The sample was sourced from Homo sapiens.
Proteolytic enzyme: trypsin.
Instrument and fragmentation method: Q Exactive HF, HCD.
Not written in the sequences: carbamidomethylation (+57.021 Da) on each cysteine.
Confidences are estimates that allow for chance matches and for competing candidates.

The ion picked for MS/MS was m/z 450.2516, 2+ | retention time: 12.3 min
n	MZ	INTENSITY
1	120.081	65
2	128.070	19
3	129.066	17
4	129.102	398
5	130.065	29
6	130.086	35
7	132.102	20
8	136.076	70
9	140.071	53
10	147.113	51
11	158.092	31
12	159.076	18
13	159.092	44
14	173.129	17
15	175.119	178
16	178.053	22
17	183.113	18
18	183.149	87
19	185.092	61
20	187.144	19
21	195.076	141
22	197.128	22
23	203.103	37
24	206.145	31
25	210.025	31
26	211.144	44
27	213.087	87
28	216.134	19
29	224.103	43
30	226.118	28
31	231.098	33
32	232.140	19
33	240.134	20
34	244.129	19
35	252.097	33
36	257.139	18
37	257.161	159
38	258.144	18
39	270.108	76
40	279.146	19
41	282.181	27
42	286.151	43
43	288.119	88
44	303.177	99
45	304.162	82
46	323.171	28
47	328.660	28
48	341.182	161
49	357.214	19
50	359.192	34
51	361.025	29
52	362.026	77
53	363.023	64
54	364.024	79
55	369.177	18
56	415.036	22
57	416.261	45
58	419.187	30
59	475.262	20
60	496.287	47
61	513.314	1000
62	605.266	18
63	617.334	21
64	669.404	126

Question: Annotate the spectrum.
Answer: 175.12 -> y1 | 232.14 -> y2 | 303.18 -> y3 | 416.26 -> y4 | 513.31 -> y5 | 257.16 -> y5²⁺ | 669.40 -> y7 | 231.10 -> b2 | 288.12 -> b3 | 158.09 -> y1-NH3 | 286.15 -> y3-NH3 | 496.29 -> y5-NH3 | 213.09 -> b2-H2O | 270.11 -> b3-H2O | 369.18 -> b4-H2O | 203.10 -> a2 | 129.07 -> internal AG | 159.08 -> internal TG | 183.15 -> internal PI-CO | 197.13 -> internal VP | 211.14 -> internal PI | 240.13 -> internal TGV-H2O | 258.14 -> internal TGV | 282.18 -> internal PIA

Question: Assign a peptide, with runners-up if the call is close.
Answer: ETGVPIAGR (0.99)

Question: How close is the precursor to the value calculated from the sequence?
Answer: A theoretical m/z of 450.2509 puts the error at +1.6 ppm.

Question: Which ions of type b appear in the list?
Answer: b2 and b3.